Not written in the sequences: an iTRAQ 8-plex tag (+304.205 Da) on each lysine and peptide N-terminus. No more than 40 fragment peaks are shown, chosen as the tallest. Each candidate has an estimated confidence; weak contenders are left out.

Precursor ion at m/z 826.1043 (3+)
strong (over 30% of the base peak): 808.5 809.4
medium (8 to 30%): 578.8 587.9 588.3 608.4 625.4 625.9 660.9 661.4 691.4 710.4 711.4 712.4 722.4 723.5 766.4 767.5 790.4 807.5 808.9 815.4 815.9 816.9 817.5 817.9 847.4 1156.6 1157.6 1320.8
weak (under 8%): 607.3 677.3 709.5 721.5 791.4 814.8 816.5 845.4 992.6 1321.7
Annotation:
- y7, 677.3
- y8, 790.4
- y9, 847.4
- y12, 1156.6
- y12^2, 578.8
- b4, 808.5
- b6, 992.6
- b10, 1320.8
- b11^2, 709.5
- b13^2, 815.9
- y12 M+1, 1157.6
- b10 M+1, 1321.7
What it could be:
#1 IM(+15.99)DQAITVGAPVIGLN(+0.98)DSGGAR (medium)

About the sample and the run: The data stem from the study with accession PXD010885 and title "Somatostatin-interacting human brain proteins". Sample origin: Homo sapiens. Recorded for this sample: material: brain frontal lobe extract; clinical group: non-dementia postmortem; extract: streptavidin affinity capture eluate with biotinylated somatostatin peptide baits; mixed baits: SST28, SST14, SST14Δ7–10 control. Digestion enzyme: trypsin. The spectra come from Orbitrap Fusion ETD, and fragmentation was by CID. Low-resolution MS/MS; allow 0.5 m/z on fragment masses.